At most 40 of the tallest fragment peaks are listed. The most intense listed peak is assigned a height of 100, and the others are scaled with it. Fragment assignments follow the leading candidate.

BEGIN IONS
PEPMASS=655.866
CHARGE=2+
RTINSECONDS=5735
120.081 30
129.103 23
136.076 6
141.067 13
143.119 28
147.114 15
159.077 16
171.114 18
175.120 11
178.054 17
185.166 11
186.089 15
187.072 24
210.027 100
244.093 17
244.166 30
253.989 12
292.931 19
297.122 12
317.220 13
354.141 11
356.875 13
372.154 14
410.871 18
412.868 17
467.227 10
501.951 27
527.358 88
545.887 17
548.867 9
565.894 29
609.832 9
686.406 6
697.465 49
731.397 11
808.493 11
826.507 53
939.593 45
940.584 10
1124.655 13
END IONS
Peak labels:
  527.36 y5
  826.51 y8
  697.47 y7
  939.59 y9
  143.12 internal-GI-CO
  187.07 b2
  129.10 y1-H2O
  171.11 internal-GI
  244.09 b3
  159.08 a2
  186.09 internal-GGA
  147.11 y1
  372.15 b5
  317.22 y3
  354.14 b5-H2O
  808.49 y8-H2O
  467.23 b6-H2O
Candidate sequences:
- GEGGALEGIPLGIK - 90%
Share of listed intensity explained: 51%
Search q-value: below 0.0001
Order taken from the database: G1-E2, G4-A5, G8-I9, P10-L11, G12-I13

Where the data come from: Proteolytic enzyme: trypsin. Recorded on Q Exactive.